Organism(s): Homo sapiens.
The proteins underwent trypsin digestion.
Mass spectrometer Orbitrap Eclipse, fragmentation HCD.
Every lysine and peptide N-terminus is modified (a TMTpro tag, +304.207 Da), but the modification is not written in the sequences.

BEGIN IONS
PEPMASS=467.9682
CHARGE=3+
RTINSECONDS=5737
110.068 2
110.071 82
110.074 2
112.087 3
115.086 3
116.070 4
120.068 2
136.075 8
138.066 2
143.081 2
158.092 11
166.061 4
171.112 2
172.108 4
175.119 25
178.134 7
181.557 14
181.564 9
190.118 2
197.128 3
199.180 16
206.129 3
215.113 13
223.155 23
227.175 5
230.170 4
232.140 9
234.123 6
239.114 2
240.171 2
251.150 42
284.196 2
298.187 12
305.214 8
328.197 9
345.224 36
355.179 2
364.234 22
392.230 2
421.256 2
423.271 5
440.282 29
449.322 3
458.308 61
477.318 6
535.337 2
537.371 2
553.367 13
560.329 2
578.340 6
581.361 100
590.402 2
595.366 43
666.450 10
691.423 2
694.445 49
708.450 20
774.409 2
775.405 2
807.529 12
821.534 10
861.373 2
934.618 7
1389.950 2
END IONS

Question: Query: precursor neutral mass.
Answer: 1400.883 Da, which is the difference m/z − 1.00728 multiplied by 3.

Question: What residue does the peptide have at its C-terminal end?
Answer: It is arginine (R).

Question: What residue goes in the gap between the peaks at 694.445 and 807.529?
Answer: Gap of 113.084 observed, consistent with residue mass 113.084 for leucine or isoleucine (L/I).

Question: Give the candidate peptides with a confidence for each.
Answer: YLLLHLLGR
Reliability: secure, 99%

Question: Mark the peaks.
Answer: [(110.071, "imm(H)"), (112.087, "imm(R-NH3)"), (136.075, "imm(Y)"), (158.092, "y1-NH3"), (171.112, "internal-LG"), (175.119, "y1"), (199.180, "internal-LL-CO"), (215.113, "y2-NH3"), (223.155, "internal-LH-CO"), (227.175, "internal-LL"), (232.140, "y2"), (251.150, "internal-LH"), (284.196, "internal-LLG"), (298.187, "y5++"), (305.214, "tag ion"), (328.197, "y3-NH3"), (345.224, "y3"), (364.234, "internal-LLH"), (421.256, "internal-HLLG"), (440.282, "a1"), (458.308, "y4"), (477.318, "internal-LLLH"), (553.367, "a2"), (578.340, "y5-NH3"), (581.361, "b2"), (595.366, "y5"), (666.450, "a3"), (691.423, "y6-NH3"), (694.445, "b3"), (708.450, "y6"), (807.529, "b4"), (821.534, "y7"), (934.618, "y8")]

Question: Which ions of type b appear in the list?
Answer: b2, b3 and b4.

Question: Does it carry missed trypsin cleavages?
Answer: The peptide contains none.

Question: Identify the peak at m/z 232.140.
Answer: The signal at m/z 232.140 is annotated y2: the last 2 residues (GR), charge 1+.